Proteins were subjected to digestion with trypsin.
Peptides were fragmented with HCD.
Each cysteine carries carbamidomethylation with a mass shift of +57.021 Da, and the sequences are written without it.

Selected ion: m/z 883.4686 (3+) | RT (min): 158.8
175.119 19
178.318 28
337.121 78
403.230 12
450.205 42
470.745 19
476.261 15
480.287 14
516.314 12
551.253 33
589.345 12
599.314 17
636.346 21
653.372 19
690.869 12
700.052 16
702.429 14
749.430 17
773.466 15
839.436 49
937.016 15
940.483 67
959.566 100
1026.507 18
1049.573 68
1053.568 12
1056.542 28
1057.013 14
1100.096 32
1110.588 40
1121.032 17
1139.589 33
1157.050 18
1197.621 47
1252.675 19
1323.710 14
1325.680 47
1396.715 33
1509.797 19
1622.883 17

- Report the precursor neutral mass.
  Using (m/z − 1.00728) × 3, the mass is 2647.384 Da.

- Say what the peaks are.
  y1 (175.12); y3 (403.23); y4 (516.31); y5 (653.37); y7 (839.44); y8 (940.48); y8++ (470.75); y9 (1053.57); y10 (1110.59); y11 (1197.62); y11++ (599.31); y13 (1325.68); y14 (1396.72); y15 (1509.80); y16 (1622.88); y18++ (937.02); y20++ (1049.57); y21++ (1100.10); b2 (337.12); b3 (450.21); b4 (551.25); b8 (1026.51); b9 (1139.59); b10 (1252.68); b11 (1323.71); b12++ (690.87); y5-NH3 (636.35); internal PQHI (476.26); internal PQHIL (589.35); internal PQHILL (702.43)

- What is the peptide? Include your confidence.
  [Acetyl]-MYLTPQHILLAGASGLTGEHLLDR
P(correct): 0.99

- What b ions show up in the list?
  b2, b3, b4, b8, b9, b10, b11 and b12.

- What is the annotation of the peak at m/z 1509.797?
  For m/z 1509.797, the assignment is y15: the last 15 residues (LAGASGLTGEHLLDR), charge 1+.

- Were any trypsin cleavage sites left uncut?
  Count: 0.